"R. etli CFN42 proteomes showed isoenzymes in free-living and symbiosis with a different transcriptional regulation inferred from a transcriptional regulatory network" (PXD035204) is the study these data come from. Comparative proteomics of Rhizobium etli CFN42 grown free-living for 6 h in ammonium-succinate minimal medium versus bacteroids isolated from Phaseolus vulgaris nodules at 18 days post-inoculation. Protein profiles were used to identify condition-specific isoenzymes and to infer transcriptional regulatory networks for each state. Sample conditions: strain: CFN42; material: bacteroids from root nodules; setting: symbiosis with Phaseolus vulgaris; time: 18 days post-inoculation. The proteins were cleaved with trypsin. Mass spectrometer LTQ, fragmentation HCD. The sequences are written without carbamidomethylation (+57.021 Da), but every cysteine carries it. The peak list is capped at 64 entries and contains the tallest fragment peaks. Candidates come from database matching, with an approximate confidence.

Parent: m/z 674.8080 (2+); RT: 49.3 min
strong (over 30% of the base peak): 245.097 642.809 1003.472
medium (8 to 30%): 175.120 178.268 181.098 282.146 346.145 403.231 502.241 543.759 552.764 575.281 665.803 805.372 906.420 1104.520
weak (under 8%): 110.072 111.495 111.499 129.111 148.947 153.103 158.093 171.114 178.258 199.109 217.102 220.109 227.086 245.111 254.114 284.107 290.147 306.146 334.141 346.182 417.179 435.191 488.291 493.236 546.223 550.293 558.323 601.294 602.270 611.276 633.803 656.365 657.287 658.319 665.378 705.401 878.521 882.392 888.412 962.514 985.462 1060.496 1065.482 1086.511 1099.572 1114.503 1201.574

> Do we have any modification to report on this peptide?
Yes - oxidation on M1.

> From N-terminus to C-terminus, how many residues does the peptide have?
12 amino acid residues.

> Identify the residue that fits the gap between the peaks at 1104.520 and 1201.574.
Here the gap is 97.054, a match for proline (P) with its residue mass of 97.053.

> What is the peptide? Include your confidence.
M[Oxidation]PTPTETGDIDR
Confidence: firm, 99%

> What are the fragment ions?
1003.472 y(9)+ | 245.097 b(2)+ | 642.809 precursor-CH4SO++ | 181.098 b(2)-CH4SO+ | 175.120 y(1)+ | 543.759 y(10)-H2O++ | 502.241 y(9)++ | 346.145 b(3)+ | 1104.520 y(10)+ | 906.420 y(8)+ | 575.281 y(5)+ | 805.372 y(7)+ | 403.231 y(3)+ | 665.803 precursor-H2O++ | 282.146 b(3)-CH4SO+ | 552.764 y(10)++ | 217.102 a(2)+ | 1201.574 y(11)+ | 199.109 internal PT | 658.319 y(6)-H2O+ | 1086.511 y(10)-H2O+ | 171.114 internal PT-CO | 985.462 y(9)-H2O+ | 290.147 y(2)+ | 888.412 y(8)-H2O+ | 493.236 y(9)-H2O++ | 601.294 y(11)++ | 882.392 b(9)-CH4SO+ | 227.086 b(2)-H2O+ | 158.093 y(1)-NH3+

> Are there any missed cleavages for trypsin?
Missed cleavages: none.

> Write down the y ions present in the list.
y1, y2, y3, y5, y7, y8, y9, y10 and y11.

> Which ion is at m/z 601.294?
m/z 601.294 is assigned as y(11)++, that is, the last 11 residues (PTPTETGDIDR), charge 2+.